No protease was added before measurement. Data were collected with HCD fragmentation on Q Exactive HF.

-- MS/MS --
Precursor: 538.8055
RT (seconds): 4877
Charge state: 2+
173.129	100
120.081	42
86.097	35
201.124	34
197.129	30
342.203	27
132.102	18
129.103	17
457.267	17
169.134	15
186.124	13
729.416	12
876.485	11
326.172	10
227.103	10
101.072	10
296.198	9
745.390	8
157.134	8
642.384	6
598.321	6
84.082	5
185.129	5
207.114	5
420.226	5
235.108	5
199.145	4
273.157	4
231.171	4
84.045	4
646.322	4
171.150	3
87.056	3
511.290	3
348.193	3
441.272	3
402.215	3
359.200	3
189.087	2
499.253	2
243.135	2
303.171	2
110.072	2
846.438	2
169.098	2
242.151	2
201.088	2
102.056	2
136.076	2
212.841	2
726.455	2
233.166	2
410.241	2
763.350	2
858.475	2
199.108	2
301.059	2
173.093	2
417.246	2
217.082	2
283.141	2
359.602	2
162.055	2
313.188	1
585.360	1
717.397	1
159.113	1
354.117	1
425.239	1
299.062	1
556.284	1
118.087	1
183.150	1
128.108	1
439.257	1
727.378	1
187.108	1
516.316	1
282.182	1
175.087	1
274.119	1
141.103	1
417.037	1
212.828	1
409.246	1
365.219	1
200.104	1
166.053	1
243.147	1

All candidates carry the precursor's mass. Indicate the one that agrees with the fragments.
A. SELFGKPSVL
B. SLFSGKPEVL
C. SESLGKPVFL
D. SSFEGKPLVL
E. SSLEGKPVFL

Answer B: SLFSGKPEVL. In terms of matched b and y ions, the counts are 4 for A, 12 for B, 2 for C, 3 for D and 1 for E.

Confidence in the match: very high, 99%
Fragment matches: 132.102 y1, 231.171 y2, 457.267 y4, 585.360 y5, 642.384 y6, 729.416 y7, 876.485 y8, 201.124 b2, 348.193 b3, 717.397 b7, 359.200 b7²⁺, 846.438 b8, 342.203 y3-H2O, 439.257 y4-H2O, 858.475 y8-H2O, 173.129 a2, 186.124 GK internal, 199.108 PE-CO internal, 207.114 FS-CO internal, 227.103 PE internal, 235.108 FS internal, 273.157 SGK internal, 326.172 PEV internal, 420.226 FSGK internal, 84.045 immonium E-H2O, 84.082 immonium K-NH3, 86.097 immonium L/I, 102.056 immonium E, 120.081 immonium F